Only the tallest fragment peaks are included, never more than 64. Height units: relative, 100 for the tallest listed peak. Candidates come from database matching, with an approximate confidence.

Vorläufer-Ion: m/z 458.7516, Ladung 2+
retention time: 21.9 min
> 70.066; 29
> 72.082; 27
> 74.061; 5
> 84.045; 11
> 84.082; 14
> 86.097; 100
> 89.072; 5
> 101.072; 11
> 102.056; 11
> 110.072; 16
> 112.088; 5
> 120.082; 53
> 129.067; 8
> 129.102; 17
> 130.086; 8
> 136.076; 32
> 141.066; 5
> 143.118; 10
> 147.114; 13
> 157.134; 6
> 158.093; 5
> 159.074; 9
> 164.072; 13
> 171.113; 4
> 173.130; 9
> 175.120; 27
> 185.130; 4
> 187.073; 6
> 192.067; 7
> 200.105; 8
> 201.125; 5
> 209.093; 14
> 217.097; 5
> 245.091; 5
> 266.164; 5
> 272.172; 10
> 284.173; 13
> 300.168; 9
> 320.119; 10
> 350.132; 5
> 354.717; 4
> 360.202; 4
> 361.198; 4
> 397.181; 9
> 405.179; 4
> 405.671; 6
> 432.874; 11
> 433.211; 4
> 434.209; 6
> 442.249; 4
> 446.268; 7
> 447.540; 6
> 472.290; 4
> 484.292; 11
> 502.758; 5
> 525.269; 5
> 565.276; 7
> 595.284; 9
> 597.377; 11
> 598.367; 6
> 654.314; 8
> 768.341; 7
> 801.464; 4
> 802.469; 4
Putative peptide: (+27.99)-YQLSIHK (75%); or other (25%)
Peak labels: {"immonium Q-NH3": 84.045, "immonium K-NH3": 84.082, "immonium L/I": 86.097, "immonium Q": 101.072, "immonium H": 110.072, "y1-H2O": 129.102, "y1-NH3": 130.086, "immonium Y": 136.076, "y1": 147.114, "a1": 164.072, "b1": 192.067, "y2-H2O": 266.164, "y2": 284.173, "b3": 433.211, "y4": 484.292, "y5": 597.377}

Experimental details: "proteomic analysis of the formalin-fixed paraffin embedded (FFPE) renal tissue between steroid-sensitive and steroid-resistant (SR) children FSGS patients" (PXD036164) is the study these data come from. The biological material was derived from Homo sapiens. Recorded for this sample: material: kidney biopsy, formalin-fixed paraffin-embedded; clinical group: focal segmental glomerulosclerosis (children). The peptides come from proteins digested with trypsin. Fragmentation: HCD; instrument: Q Exactive HF.